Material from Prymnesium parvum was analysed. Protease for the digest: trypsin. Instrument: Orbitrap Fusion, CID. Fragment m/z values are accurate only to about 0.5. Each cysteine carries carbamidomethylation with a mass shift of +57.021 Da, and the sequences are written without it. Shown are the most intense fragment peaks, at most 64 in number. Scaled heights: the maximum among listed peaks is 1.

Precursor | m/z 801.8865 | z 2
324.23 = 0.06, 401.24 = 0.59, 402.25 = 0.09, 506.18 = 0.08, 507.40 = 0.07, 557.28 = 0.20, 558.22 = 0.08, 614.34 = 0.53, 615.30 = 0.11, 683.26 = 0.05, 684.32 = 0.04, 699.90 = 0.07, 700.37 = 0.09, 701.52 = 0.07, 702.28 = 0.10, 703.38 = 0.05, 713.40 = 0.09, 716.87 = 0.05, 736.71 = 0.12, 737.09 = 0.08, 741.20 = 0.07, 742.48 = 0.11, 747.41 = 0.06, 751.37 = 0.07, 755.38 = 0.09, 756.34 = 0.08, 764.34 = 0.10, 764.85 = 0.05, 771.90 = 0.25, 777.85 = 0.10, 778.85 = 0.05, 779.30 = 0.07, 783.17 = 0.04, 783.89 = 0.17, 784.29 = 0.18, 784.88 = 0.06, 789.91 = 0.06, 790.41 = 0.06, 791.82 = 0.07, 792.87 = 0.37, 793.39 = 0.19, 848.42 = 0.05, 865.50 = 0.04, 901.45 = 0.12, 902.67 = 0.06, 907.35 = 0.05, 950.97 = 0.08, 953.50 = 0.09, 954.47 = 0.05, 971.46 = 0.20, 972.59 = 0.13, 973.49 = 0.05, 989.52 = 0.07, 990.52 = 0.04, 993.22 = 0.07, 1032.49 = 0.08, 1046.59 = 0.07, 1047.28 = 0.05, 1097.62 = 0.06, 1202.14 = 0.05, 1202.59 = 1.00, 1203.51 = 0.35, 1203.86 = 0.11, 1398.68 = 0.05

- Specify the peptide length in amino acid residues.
  The peptide has 15 residues.

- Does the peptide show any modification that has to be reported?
  No modification to report.

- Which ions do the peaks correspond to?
  401.24: y4, 557.28: y5, 614.34: y6, 713.40: y7, 901.45: y9, 702.28: b6, 989.52: b9, 1046.59: b10, 1202.59: b11, 1398.68: b13, 764.34: b14(2+), 971.46: b9-H2O, 792.87: p-H2O(2+), 402.25: y4 iso1, 558.22: y5 iso1, 615.30: y6 iso1, 703.38: b6 iso1, 990.52: b9 iso1, 1203.51: b11 iso1

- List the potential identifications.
  SWDELASTVGRPVEG 99%